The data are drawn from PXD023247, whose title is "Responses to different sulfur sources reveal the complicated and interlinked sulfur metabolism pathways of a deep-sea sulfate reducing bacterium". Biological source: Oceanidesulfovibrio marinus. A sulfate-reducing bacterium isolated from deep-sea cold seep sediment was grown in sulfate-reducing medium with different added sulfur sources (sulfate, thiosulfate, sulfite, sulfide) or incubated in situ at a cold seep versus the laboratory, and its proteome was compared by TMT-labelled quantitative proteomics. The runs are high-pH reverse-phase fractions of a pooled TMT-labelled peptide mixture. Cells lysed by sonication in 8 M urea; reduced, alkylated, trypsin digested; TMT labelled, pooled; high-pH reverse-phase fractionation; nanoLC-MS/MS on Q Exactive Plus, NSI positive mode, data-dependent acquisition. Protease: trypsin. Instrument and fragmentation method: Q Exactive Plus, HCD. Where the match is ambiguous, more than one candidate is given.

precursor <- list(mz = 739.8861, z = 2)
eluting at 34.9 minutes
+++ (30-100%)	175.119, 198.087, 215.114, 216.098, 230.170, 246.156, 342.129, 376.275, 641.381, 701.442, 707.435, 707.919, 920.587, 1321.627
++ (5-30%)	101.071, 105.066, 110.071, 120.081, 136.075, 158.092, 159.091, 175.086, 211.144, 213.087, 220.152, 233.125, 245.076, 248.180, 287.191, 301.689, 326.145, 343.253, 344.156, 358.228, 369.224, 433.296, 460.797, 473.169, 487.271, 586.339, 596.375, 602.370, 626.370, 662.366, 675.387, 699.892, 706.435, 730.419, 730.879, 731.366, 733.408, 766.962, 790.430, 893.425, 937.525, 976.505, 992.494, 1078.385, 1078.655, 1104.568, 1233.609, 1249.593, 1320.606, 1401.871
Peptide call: [+229.1629]-GAEVFGWQEAR
Conf.: very high, 99%
Also possible: none close
Elemental formula: C64[13C]4H100N17[15N]O19 | Calculated monoisotopic mass: 1477.7517 Da | Intensity explained: 31% | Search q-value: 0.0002 | Measured neutral mass: 1477.758 Da | Order not shown by the fragments: none
Peak labels: 101.071 Imm-Q, 120.081 Imm-F, 158.092 y1-NH3, 159.091 Imm-W, 175.119 y1, 230.170 whole tag, 246.156 y2, 287.191 b1, 358.228 b2, 487.271 b3, 586.339 b4, 730.879 precursor-H2O++, 731.366 precursor-NH3++, 733.408 b5, 790.430 b6, 893.425 y7, 976.505 b7, 992.494 y8, 1104.568 b8, 1233.609 b9